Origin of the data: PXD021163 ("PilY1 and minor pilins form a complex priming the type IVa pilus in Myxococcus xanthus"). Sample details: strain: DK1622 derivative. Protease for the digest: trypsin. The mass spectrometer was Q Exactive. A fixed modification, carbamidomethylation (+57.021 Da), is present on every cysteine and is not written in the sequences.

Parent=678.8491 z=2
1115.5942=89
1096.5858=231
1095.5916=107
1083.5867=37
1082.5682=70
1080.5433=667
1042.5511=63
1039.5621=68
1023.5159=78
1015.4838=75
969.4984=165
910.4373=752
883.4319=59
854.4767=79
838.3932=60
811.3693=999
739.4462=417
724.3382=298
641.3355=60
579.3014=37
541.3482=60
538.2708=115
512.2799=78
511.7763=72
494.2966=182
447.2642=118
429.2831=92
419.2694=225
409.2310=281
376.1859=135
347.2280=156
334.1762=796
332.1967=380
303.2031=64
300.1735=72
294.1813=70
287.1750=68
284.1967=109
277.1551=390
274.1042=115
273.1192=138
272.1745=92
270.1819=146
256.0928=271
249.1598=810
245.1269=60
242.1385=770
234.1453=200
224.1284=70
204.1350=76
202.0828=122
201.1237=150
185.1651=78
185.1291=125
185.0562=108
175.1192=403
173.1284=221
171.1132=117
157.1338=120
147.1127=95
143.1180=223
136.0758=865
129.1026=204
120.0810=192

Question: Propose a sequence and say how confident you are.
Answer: YLGLVSGEEPHR (high)

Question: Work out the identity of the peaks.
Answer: 811.3693 is y7, 136.0758 is immonium Y, 249.1598 is a2, 334.1762 is b3, 910.4373 is y8, 1080.5433 is y10, 175.1192 is y1, 277.1551 is b2, 724.3382 is y6, 409.2310 is y3, 256.0928 is int(SGE-H2O), 143.1180 is int(LG-CO), 270.1819 is int(GLV), 447.2642 is b4, 171.1132 is int(LG), 274.1042 is int(SGE), 538.2708 is y4, 284.1967 is int(LGL), 1023.5159 is y9

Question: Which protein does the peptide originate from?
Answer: Cytochrome c-type biogenesis protein CcmF (ccmF, Q1D7C1), residues 543 to 554.

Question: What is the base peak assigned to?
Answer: The signal at m/z 811.3693 is annotated y7: the last 7 residues (SGEEPHR), charge 1+.